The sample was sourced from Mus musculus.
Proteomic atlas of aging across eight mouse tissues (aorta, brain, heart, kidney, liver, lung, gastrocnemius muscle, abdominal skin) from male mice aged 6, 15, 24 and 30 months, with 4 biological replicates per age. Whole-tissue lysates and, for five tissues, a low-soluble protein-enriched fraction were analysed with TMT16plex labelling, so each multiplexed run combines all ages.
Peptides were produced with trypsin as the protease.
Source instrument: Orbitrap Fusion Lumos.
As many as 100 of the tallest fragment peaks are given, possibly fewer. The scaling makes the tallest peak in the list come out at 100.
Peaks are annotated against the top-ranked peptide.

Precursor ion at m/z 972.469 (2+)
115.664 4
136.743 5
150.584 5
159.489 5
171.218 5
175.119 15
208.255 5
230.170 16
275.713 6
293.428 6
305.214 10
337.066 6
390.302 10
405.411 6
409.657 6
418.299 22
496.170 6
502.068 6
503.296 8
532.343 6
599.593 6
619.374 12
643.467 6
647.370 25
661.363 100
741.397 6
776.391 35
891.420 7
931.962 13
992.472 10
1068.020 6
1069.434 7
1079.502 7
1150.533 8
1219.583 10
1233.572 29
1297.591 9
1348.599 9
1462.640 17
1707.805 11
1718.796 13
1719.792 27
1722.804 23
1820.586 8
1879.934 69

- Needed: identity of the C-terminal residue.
  R, arginine.

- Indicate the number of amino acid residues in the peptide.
  Residues: 15.

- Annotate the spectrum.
  175.119 = y1 +R, 503.296 = y4 +LQS, 661.363 = y6 +GT, 776.391 = y7 +D, 891.420 = y8 +D, 992.472 = y9 +T, 1079.502 = y10 +S, 1150.533 = y11 +A, 418.299 = b1 +[TMTpro]-L, 532.343 = b2 +N, 647.370 = b3 +D, 1233.572 = y12-CH4SO, 1348.599 = y13-CH4SO, 1462.640 = y14-CH4SO, 1219.583 = b9-CH4SO, 390.302 = a1, 619.374 = a3, 305.214 = cleaved tag

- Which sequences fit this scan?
  [TMTpro]-LNDM[Oxidation]ASTDDGTLQSR
Reliability: 99%
Alternatives: -